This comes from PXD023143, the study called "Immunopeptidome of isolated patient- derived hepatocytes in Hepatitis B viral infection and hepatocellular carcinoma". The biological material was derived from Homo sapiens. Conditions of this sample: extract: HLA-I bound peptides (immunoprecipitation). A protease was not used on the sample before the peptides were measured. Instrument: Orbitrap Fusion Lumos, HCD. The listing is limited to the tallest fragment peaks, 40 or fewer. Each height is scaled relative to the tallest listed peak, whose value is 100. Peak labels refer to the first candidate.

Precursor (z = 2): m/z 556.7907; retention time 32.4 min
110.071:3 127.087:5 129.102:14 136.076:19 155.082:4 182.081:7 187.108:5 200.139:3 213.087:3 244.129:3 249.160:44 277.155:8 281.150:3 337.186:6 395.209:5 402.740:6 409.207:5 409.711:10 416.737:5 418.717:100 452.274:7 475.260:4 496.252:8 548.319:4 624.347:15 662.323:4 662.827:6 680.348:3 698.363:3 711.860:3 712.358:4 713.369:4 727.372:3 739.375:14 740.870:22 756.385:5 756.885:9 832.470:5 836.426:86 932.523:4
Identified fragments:
136.08 Imm-Y
182.08 y1
213.09 int PD
244.13 int DK
249.16 a2
277.16 b2
409.71 y7-H2O²⁺
418.72 y7²⁺
475.26 y8²⁺
496.25 y4
624.35 y5
739.38 y6
836.43 y7
Leading candidate: YIPDKTGRY
Match probability: 99%
Precursor mass error: +0.6 ppm; Intensity explained: 68%; Cleavages seen: 6 of 8; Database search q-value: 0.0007; Source protein: Filamin-B (FLNB, O75369); Position in protein: 1580-1588; Taxon: Homo sapiens; Neutral mass: 1111.567 Da; Order not shown by the fragments: T6-R8